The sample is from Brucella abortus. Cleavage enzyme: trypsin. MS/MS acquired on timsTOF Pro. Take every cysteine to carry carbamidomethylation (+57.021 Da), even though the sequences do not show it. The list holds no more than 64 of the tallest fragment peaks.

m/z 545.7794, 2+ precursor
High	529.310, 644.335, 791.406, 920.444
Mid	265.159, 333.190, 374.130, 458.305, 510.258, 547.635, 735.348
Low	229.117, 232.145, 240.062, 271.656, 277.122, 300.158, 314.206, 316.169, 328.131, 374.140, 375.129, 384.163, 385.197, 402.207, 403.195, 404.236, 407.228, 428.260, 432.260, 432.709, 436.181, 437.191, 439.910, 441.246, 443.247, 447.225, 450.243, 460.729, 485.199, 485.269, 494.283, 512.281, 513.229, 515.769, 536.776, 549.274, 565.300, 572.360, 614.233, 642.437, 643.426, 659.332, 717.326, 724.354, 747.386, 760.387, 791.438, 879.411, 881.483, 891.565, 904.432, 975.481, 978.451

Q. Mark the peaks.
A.
* 229.117 = VE internal
* 232.145 = y2
* 265.159 = y5^2
* 300.158 = b3
* 333.190 = y3
* 432.260 = y4
* 447.225 = b4
* 460.729 = y8^2
* 510.258 = y9^2
* 512.281 = y5-NH3
* 529.310 = y5
* 536.776 = p-H2O^2
* 644.335 = y6
* 791.406 = y7
* 920.444 = y8

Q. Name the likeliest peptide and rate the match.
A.
1. AVEFDPVTGR, high

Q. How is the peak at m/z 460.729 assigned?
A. m/z 460.729 represents y8^2, namely the last 8 residues (EFDPVTGR), charge 2+.

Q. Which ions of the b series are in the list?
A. b3 and b4.

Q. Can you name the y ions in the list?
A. y2, y3, y4, y5, y6, y7, y8 and y9.

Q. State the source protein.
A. DNA-directed RNA polymerase subunit beta' (rpoC, Q57CP9), residues 703 to 712.